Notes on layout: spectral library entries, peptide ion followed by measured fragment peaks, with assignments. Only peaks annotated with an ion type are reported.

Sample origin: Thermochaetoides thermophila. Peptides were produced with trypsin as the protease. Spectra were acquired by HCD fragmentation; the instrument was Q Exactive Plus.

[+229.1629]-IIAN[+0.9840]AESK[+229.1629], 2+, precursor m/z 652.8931
230.17/66.88% <whole tag>
315.26/28.26% <a1>
343.25/59.62% <b1>
376.27/16.47% <y1>
428.34/4.49% <a2>
456.34/35.01% <b2>
463.31/25.13% <y2>
527.37/25.86% <b3>
592.35/12.65% <y3>
642.40/90.29% <b4>
643.89/11.97% <p-H2O++>
663.39/100.00% <y4>
713.44/7.06% <b5>
761.39/3.02% <y5-NH3>
778.41/49.31% <y5>
842.48/11.57% <b6>
849.45/46.35% <y6>
929.51/3.90% <b7>
962.53/49.10% <y7>
Chance of being right: 0.99

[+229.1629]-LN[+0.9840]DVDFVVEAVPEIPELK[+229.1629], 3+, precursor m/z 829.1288
120.08/20.02% <immonium F>
199.11/6.09% <int(PE-CO)>
227.10/33.74% <int(PE)>
229.12/15.95% <int(VE)>
230.17/8.34% <whole tag>
300.15/4.21% <int(VEA)>
340.19/11.13% <int(PEI)>
358.23/6.55% <y4++>
376.27/17.81% <y1>
489.36/12.92% <y2>
573.31/5.47% <b3>
618.40/3.91% <y3>
672.37/5.08% <b4>
715.45/100.00% <y4>
787.40/45.90% <b5>
934.47/78.17% <b6>
1033.54/67.92% <b7>
1054.63/91.65% <y7>
1132.60/13.38% <b8>
1261.65/11.22% <b9>
1332.69/10.94% <b10>
1431.75/5.18% <b11>
Chance of being right: 0.95

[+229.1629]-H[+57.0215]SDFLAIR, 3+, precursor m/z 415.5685
110.07/6.82% <immonium H>
120.08/30.96% <immonium F>
157.13/9.18% <int(LA-CO)>
158.09/6.09% <y1-NH3>
175.12/29.08% <y1>
185.13/6.95% <int(LA)>
212.63/100.00% <b1++>
230.17/14.98% <whole tag>
256.14/10.99% <b2++>
271.18/10.16% <y2-NH3>
288.20/8.12% <y2>
304.65/16.44% <b3-H2O++>
313.66/66.16% <b3++>
342.21/5.93% <y3-NH3>
359.24/40.21% <y3>
387.19/8.28% <b4++>
472.32/28.83% <y4>
619.39/22.07% <y5>
626.31/34.23% <b3>
734.42/7.52% <y6>
773.38/8.07% <b4>
821.45/11.33% <y7>
Chance of being right: 0.90